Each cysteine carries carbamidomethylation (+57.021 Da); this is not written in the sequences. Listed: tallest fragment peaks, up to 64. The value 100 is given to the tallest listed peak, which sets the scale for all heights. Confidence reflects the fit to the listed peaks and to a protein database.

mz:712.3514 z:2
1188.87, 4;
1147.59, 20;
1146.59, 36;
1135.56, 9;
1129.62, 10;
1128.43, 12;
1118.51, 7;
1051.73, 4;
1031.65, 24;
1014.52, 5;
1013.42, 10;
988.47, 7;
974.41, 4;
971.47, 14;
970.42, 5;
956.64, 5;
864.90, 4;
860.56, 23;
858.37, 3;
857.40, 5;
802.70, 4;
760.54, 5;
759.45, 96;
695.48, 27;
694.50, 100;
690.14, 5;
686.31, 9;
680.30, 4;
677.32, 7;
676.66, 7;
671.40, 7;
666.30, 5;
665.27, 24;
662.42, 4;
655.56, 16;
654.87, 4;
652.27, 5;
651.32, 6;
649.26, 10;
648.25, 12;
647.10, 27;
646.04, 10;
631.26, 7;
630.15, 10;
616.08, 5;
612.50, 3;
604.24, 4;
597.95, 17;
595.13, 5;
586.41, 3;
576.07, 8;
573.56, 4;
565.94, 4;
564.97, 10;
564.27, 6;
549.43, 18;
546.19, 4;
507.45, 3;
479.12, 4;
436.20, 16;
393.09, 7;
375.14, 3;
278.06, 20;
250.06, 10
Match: NYDGNTPLIM[+15.9949]AAK (prob. 0.99)
Mods: oxidation on M10
Formula: C61H98N16O21S
Cleavages seen: 9 of 12
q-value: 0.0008
Protein: Ankyrin repeat protein (Tb11.02.2520, Q385S7)
Protein positions: 74-86
Measured neutral mass: 1422.688 Da
Residues whose order the peaks leave open: G4-N5, A11-K13
Assigned peaks: 250.06 [a2+] | 278.06 [b2+] | 375.14 [b3-H2O+] | 393.09 [b3+] | 436.20 [y4+] | 546.19 [b5-H2O+] | 549.43 [y5+] | 564.27 [b5+] | 564.97 [y11-H2O++] | 655.56 [y12++] | 662.42 [y6+] | 665.27 [b6+] | 666.30 [b6+ isotope] | 759.45 [y7+] | 760.54 [y7+ isotope] | 857.40 [b8-H2O+] | 860.56 [y8+] | 970.42 [b9-H2O+] | 971.47 [b9-NH3+] | 988.47 [b9+] | 1031.65 [y10+] | 1118.51 [b10-NH3+] | 1135.56 [b10+] | 1146.59 [y11+] | 1147.59 [y11+ isotope]

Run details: Sample from Trypanosoma brucei. The sample: material: cell lysate; treatment: affinity pull-down with TbUMSBP2 bait; extract: high-salt eluate, SDS-PAGE gel band, tryptic digest. Digestion: trypsin. Acquisition: CID on LTQ Orbitrap. Fragment m/z values are accurate only to about 0.5.